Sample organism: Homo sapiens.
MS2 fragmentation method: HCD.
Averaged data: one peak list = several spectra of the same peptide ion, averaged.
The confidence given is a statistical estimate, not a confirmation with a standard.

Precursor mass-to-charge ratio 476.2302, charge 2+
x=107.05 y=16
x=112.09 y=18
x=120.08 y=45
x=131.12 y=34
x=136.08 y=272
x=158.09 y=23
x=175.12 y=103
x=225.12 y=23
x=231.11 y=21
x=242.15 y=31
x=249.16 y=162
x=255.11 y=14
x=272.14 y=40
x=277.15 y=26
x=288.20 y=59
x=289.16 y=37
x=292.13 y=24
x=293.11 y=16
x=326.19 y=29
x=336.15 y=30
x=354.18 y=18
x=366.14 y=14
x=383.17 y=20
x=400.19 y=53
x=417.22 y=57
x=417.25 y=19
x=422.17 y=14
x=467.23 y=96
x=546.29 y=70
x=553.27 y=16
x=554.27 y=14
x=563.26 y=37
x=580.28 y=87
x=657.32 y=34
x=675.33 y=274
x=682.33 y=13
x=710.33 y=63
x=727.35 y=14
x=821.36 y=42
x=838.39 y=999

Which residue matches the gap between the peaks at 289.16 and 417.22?
The gap equals 128.06 and corresponds to glutamine (Q), which has a residue mass of 128.06.

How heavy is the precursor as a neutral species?
The calculation (m/z − 1.00728) × 2 returns 950.446 Da.

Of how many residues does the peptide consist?
The peptide is 7 residues long.

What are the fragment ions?
mz,ion
112.09,imm R-NH3
136.08,imm Y
158.09,y1-NH3
175.12,y1
249.16,a2
272.14,y2-NH3
277.15,b2
289.16,y2
293.11,internal YE
400.19,y3-NH3
417.22,y3

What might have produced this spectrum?
1. IYEEQNR (confident)